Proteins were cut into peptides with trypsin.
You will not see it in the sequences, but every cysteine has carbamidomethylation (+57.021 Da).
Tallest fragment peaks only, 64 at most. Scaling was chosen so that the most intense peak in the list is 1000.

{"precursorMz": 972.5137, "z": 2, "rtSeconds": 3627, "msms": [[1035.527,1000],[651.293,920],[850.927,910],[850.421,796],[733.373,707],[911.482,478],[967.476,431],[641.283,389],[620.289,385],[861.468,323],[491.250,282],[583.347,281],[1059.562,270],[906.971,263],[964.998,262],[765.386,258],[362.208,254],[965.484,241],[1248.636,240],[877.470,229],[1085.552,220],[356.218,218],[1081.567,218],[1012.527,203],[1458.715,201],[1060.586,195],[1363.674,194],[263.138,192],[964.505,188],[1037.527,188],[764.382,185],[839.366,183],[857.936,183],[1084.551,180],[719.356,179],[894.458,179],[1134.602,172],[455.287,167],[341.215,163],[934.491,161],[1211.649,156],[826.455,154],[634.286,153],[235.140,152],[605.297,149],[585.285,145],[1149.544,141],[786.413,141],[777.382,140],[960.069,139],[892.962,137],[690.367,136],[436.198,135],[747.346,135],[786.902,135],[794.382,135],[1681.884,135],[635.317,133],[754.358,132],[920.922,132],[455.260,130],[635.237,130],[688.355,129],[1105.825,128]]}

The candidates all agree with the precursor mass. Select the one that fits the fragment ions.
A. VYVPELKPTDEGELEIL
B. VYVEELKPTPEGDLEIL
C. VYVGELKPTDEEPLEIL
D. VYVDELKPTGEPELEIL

The answer is B, VYVEELKPTPEGDLEIL. A count of matched b and y ions gives 5 for A, 11 for B, 5 for C and 6 for D.

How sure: 0.99
Fragment annotation: a2 = 235.140, b2 = 263.138, y3-H2O = 356.218, b3 = 362.208, b4 = 491.250, b5 = 620.289, b6 = 733.373, b14-NH3++ = 777.382, b15++ = 850.421, b15++ iso1 = 850.927, b7 = 861.468, b16++ = 906.971, b9 = 1059.562, y11 = 1211.649, y15 = 1681.884